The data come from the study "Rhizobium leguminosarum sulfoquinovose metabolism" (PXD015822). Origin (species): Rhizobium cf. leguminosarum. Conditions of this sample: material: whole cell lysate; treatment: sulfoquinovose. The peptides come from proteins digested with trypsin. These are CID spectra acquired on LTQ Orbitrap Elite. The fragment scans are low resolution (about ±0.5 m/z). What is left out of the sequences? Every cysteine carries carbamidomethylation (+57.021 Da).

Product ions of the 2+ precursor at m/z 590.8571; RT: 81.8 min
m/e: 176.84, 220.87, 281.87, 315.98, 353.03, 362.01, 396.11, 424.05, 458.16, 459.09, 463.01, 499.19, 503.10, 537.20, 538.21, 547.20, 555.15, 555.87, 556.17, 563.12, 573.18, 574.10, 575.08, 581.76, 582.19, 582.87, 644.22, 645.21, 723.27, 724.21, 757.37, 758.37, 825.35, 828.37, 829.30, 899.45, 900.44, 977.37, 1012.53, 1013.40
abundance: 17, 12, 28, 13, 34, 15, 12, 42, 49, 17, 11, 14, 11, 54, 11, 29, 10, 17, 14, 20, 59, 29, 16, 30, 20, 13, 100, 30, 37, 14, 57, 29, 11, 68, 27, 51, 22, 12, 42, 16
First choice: PAIAAIWPTLK
Match probability: 99%
Elemental formula: C58H93N13O13
Backbone bonds with an ion: 6 of 10
Residues whose order the peaks leave open: P1-A2, P8-K11
Marked peaks: 353.03 (b4), 396.11 (a5), 424.05 (b5), 458.16 (y4), 459.09 (y4 M+1), 537.20 (b6), 538.21 (b6 M+1), 581.76 (p-H2O²⁺), 644.22 (y5), 645.21 (y5 M+1), 723.27 (b7), 724.21 (b7 M+1), 757.37 (y6), 758.37 (y6 M+1), 828.37 (y7), 829.30 (y7 M+1), 899.45 (y8), 900.44 (y8 M+1), 1012.53 (y9), 1013.40 (y9 M+1)